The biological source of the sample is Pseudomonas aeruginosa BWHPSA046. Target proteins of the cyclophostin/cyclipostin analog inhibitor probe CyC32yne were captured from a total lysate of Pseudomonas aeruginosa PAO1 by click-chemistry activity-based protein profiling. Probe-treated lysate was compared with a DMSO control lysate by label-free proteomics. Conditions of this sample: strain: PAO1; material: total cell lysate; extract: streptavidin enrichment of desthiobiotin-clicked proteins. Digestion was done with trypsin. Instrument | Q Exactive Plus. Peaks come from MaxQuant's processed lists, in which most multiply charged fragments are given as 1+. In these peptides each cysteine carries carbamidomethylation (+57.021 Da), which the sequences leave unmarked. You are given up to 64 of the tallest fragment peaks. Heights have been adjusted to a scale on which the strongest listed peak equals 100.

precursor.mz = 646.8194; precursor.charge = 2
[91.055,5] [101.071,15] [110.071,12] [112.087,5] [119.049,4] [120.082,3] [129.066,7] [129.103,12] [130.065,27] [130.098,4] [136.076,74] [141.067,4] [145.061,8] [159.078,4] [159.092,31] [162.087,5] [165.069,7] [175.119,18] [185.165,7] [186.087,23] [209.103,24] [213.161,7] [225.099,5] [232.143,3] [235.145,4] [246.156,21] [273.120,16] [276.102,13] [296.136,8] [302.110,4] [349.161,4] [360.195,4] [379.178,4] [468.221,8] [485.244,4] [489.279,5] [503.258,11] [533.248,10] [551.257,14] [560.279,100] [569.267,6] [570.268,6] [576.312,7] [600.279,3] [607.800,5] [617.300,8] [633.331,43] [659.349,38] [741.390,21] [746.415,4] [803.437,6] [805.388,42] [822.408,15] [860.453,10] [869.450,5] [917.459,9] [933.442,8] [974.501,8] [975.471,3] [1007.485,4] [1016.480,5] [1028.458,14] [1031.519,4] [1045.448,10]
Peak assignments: y1 +R at 175.119; y2 +G at 232.143; y3 +M(+15.99) at 379.178; y7 at 805.388; y8 +Q at 933.442; b2 +VL at 213.161; b3 +M(+15.99) at 360.195; y7-CH4SO at 741.390; y8-CH4SO at 869.450; y9-CH4SO at 1016.480; a2 at 185.165; immonium Q at 101.071; immonium R-NH3 at 112.087
Shortlist: {"VLM(+15.99)QPLTDM(+15.99)GR": "90%"}
Chemical formula: C53H93N15O18S2 | Theoretical neutral mass: 1291.6264 Da | Intensity explained: 17% | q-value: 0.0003 | Order not fixed by the main ion series: V1-L2, P5-D8